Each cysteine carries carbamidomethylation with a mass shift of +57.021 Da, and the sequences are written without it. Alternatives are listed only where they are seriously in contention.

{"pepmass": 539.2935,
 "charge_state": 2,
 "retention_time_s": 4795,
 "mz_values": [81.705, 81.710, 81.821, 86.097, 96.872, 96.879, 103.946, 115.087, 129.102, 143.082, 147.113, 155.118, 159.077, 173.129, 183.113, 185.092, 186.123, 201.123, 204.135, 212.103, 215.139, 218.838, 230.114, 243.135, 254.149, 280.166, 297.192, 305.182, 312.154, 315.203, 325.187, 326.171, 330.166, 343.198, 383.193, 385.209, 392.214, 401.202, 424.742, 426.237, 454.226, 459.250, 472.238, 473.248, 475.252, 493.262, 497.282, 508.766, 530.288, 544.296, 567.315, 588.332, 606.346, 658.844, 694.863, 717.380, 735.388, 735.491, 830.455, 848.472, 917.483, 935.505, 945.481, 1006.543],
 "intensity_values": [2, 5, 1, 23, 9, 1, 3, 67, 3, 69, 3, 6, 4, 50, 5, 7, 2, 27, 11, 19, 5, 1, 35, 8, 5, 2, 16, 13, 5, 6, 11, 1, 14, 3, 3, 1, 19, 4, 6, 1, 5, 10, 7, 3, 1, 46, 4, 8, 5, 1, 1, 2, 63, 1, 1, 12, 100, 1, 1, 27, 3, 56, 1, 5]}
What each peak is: 735.388 y7, 143.082 b2, 115.087 a2, 606.346 y6, 935.505 y9, 173.129 int(SL-CO), 493.262 y5, 230.114 b3, 201.123 int(SL), 848.472 y8, 86.097 immonium L/I, 392.214 y4, 212.103 b3-H2O, 330.166 int(SLE), 305.182 y3, 717.380 y7-H2O, 325.187 b4-H2O, 204.135 y2, 459.250 y9-H2O(2+), 243.135 int(LE), 472.238 b5, 315.203 a4, 424.742 y8(2+), 312.154 int(SLE-H2O), 530.288 precursor-H2O(2+), 215.139 int(IT), 454.226 b5-H2O, 1006.543 y10, 183.113 int(SL-H2O), 401.202 int(ASLE), 159.077 int(AS), 147.113 y1, 129.102 y1-H2O, 343.198 b4, 186.123 y2-H2O, 588.332 y6-H2O, 567.315 b6-H2O, 475.252 y5-H2O, 830.455 y8-H2O
Candidate sequences:
1. AASLEITSTGK: 99%
Modified residues: none | Formula: C45H80N12O18 | Calculated monoisotopic mass: 1076.5714 Da | Residues the ladder does not order: none

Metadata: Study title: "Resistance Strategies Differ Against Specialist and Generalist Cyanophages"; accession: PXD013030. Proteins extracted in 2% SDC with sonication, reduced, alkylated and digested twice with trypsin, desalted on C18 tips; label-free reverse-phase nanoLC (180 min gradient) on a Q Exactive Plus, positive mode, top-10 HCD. Sample details: organism: Synechococcus; treatment: cyanophage infection. The proteins underwent trypsin digestion. Fragmentation type: HCD.